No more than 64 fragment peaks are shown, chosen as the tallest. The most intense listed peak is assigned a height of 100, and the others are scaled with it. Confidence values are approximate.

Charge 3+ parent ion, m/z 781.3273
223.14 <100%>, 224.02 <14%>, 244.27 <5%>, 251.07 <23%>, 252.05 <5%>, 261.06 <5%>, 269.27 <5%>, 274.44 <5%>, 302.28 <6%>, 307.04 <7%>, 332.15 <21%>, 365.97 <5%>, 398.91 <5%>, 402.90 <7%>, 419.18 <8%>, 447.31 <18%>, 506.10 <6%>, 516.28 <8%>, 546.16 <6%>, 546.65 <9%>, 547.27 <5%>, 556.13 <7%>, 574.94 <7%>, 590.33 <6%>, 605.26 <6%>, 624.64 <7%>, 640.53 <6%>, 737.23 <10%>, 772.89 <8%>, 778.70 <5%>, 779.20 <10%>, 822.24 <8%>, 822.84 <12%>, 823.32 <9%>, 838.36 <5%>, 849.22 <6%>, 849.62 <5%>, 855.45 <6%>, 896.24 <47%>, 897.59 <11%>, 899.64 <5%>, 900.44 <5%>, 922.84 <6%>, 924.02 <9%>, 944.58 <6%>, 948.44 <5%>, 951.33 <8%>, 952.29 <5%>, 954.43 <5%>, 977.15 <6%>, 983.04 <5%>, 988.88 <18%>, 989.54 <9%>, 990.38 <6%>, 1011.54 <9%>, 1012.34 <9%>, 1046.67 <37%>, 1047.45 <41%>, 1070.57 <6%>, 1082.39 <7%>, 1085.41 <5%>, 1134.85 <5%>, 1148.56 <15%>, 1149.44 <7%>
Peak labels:
261.06	y2 +NK
332.15	y3 +A
447.31	y4 +D
954.43	y9
1011.54	y10 +G
1148.56	y11 +H
574.94	y11^2+
640.53	y12^2+ +M
779.20	y15^2+ +GGY
822.84	y16^2+ +S
896.24	y17^2+ +F
988.88	y19^2+ +GE
1046.67	y20^2+ +D
251.07	b2 +SY
948.44	b18^2+
223.14	a2
1149.44	y11 iso1
Rank 1: SYDGEFSGGYMHGSGTYVDANK
Probability: 99%
Also possible: none
Calculated mass: 2340.9593 Da; Precursor mass error: +0.3 ppm; Cleavages seen: 12 of 21; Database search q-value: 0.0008; Precursor neutral mass: 2340.960 Da; Specificity: one end was not made by the enzyme; Order taken from the database: S1-Y2, G4-E5, G8-Y10, S14-V18, N21-K22

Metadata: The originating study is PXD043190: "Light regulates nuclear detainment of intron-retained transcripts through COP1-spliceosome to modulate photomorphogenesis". The material is from Arabidopsis thaliana. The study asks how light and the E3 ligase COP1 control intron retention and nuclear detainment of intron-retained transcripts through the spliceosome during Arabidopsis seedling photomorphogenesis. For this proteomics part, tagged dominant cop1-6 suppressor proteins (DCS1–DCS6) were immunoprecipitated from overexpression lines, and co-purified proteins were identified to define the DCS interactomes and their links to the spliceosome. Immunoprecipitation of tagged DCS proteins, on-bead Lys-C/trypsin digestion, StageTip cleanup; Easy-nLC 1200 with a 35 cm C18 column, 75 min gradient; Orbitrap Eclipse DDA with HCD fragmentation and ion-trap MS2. Recorded for this sample: genotype: DCS6 overexpression (YFP tag); treatment: immunoprecipitation bait DCS6 (YFP tag). The sample was digested using trypsin. Fragmentation mode: HCD. Expect fragment mass errors of up to 0.5 m/z.